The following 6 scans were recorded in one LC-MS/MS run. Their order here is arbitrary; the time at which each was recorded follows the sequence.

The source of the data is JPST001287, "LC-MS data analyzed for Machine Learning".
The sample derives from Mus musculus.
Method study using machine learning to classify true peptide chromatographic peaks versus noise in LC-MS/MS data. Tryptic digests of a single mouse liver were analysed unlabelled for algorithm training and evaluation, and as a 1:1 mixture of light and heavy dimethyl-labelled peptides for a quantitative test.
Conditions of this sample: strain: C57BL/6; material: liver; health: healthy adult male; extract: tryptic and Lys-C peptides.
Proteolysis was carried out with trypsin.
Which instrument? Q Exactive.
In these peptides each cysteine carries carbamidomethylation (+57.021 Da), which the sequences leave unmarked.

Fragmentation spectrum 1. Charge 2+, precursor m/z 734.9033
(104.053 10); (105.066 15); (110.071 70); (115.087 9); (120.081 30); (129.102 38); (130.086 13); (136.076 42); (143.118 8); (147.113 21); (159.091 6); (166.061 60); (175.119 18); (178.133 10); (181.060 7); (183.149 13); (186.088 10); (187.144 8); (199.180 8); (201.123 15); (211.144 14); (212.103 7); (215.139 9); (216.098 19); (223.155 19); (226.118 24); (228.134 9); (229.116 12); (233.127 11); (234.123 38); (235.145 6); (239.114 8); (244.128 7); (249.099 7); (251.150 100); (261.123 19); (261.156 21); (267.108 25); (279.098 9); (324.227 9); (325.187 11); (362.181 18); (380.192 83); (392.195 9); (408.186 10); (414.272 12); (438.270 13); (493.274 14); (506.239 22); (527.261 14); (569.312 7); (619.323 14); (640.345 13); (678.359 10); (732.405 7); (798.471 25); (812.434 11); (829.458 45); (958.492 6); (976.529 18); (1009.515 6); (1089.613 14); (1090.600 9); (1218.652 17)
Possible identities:
- IHELFPLLNMNK - very high
Peak labels: imm(M) (104.053), imm(H) (110.071), imm(F) (120.081), y1-H2O (129.102), y1-NH3 (130.086), y1 (147.113), internal PL-CO (183.149), internal PL (211.144), a2 (223.155), internal LN (228.134), internal HE-CO (239.114), y2-NH3 (244.128), internal HE-H2O (249.099), b2 (251.150), y2 (261.156), internal HE (267.108), internal PLL (324.227), b3-H2O (362.181), b3 (380.192), y3 (392.195), internal PLLN (438.270), b4 (493.274), y4 (506.239), internal HELF (527.261), internal PLLNM (569.312), y5 (619.323), b5 (640.345), y11(2+) (678.359), y6 (732.405), y7-NH3 (812.434), y7 (829.458), y8 (976.529), y9 (1089.613), y10 (1218.652)
RT: 23.4 min

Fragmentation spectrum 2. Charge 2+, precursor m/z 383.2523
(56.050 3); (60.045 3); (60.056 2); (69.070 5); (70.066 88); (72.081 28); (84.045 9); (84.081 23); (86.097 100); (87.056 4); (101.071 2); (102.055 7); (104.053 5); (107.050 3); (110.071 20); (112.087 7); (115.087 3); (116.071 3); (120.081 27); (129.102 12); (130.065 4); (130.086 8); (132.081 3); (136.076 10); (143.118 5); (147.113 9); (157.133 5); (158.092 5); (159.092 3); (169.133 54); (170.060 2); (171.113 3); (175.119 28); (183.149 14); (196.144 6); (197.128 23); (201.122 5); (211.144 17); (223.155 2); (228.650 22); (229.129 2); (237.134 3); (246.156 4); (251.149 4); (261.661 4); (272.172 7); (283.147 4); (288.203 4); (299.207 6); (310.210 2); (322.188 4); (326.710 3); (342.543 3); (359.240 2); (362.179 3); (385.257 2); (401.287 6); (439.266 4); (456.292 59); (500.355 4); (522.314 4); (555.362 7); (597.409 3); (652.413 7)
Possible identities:
- IPVPIAR - very high
Peak labels: imm(P) (70.066), imm(V) (72.081), imm(L/I) (86.097), imm(R-NH3) (112.087), y1-NH3 (158.092), internal PV-CO (169.133), y1 (175.119), a2 (183.149), internal PV (197.128), b2 (211.144), y4(2+) (228.650), y2-NH3 (229.129), y2 (246.156), b3 (310.210), y6(2+) (326.710), y3 (359.240), y4-NH3 (439.266), y4 (456.292), y5 (555.362), y6 (652.413)
RT: 11.3 min

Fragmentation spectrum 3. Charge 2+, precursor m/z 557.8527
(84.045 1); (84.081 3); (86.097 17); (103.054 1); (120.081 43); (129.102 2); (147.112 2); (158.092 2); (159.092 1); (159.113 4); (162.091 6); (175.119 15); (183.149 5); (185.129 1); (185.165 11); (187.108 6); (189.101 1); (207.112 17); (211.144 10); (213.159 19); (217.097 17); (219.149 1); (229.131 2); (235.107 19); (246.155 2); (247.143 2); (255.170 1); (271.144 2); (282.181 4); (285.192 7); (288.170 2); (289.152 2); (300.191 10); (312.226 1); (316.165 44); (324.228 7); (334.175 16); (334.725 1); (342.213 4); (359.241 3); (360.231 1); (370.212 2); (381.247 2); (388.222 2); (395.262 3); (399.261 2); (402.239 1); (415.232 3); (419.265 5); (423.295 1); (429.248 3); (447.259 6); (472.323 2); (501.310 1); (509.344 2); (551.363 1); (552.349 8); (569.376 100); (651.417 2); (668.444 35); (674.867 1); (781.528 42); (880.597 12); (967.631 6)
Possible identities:
- FSVLVPLLAR - very high
Peak labels: imm(L/I) (86.097), imm(F) (120.081), y1-NH3 (158.092), internal SV-CO (159.113), y1 (175.119), internal PL-CO (183.149), internal LA (185.129), internal VL-CO (185.165), internal SV (187.108), a2 (207.112), internal PL (211.144), internal VL (213.159), b2-H2O (217.097), y2-NH3 (229.131), b2 (235.107), y2 (246.155), internal SVL-H2O (282.181), y5(2+) (285.192), internal SVL (300.191), internal VLV (312.226), b3-H2O (316.165), internal PLL (324.228), b3 (334.175), y6(2+) (334.725), y3-NH3 (342.213), y3 (359.241), internal PLLA (395.262), internal SVLV (399.261), a4 (419.265), internal LVPL (423.295), b4-H2O (429.248), b4 (447.259), y4 (472.323), y5-NH3 (552.349), y5 (569.376), y6-NH3 (651.417), y6 (668.444), y7 (781.528), y8 (880.597), y9 (967.631)
RT: 25.3 min

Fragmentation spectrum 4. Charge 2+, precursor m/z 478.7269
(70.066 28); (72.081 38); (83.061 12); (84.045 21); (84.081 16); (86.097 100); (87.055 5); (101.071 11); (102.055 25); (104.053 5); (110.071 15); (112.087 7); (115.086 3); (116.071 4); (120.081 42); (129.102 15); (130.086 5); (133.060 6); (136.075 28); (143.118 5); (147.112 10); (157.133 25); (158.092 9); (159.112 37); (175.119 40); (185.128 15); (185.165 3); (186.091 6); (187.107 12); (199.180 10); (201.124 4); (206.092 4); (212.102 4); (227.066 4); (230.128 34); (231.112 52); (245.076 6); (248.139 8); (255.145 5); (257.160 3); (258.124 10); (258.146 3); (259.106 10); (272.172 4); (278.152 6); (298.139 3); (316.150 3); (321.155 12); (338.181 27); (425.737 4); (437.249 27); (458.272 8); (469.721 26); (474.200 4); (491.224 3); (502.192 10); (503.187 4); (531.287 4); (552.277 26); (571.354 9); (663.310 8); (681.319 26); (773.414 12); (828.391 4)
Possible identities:
- QFEDVYR - very high
Peak labels: imm(V) (72.081), imm(E-H2O) (84.045), a1 (101.071), imm(E) (102.055), imm(R-NH3) (112.087), imm(F) (120.081), imm(Y) (136.075), y1-NH3 (158.092), y1 (175.119), a2 (248.139), b2-H2O (258.124), b2-NH3 (259.106), y2-NH3 (321.155), y2 (338.181), y3 (437.249), prec-H2O(2+) (469.721), b4-H2O (502.192), y4 (552.277), y5-H2O (663.310), y5 (681.319), y6 (828.391)
RT: 10.7 min

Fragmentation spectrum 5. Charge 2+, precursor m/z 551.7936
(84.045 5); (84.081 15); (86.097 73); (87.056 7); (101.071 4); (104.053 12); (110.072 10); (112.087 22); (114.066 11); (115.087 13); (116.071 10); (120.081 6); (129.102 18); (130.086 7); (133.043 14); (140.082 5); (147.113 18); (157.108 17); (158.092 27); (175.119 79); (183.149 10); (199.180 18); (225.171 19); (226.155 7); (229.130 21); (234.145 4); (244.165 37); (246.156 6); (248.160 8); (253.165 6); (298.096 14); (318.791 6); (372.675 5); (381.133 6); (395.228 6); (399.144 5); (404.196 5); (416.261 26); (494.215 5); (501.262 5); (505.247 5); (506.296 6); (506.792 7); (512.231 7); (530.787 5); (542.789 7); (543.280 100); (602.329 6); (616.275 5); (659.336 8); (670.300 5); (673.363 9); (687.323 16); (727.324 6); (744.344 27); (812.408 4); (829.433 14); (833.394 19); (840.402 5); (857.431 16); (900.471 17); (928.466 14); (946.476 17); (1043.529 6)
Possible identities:
- RICAGEGLAR - very high
Peak labels: imm(E-H2O) (84.045), imm(L/I) (86.097), imm(R-NH3) (112.087), imm(C(cam)) (133.043), y1-H2O (157.108), y1-NH3 (158.092), y1 (175.119), y2-NH3 (229.130), y2 (246.156), b2-NH3 (253.165), b7(2+) (372.675), y4 (416.261), b4 (501.262), prec-H2O(2+) (542.789), prec-NH3(2+) (543.280), y6 (602.329), b6-NH3 (670.300), y7 (673.363), b6 (687.323), b7-NH3 (727.324), b7 (744.344), a8 (829.433), y8 (833.394), b8-NH3 (840.402), b8 (857.431), a9 (900.471), b9 (928.466), y9 (946.476)
Likely interfering peptide: CHTIMNCTQTCPK (3+, m/z 550.90): y1 (147.113), y2 (244.165), b2 (298.096), b3 (399.144), y3 (404.196), y4 (505.247), b4 (512.231)
RT: 5.9 min

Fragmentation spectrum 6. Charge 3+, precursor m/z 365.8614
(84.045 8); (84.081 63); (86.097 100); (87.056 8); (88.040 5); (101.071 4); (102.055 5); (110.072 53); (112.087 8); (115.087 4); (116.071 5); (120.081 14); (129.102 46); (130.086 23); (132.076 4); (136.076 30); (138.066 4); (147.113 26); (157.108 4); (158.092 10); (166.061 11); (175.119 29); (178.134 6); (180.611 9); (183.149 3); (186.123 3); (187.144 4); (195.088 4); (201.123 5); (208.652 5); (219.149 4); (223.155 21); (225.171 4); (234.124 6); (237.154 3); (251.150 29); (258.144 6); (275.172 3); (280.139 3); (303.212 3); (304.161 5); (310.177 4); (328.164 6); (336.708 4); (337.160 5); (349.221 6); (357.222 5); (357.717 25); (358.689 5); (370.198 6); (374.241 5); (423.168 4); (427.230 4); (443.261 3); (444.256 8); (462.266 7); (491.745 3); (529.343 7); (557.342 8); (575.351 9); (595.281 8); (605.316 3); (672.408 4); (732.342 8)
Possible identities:
- IHLHGNNYK - very high
Peak labels: imm(K-NH3) (84.081), imm(L/I) (86.097), imm(N) (87.056), imm(H) (110.072), y1-H2O (129.102), y1-NH3 (130.086), imm(Y) (136.076), y1 (147.113), internal HG (195.088), a2 (223.155), b2 (251.150), y2 (310.177), y8(3+) (328.164), y8(2+) (491.745), y5 (595.281), y6 (732.342)
RT: 4.8 min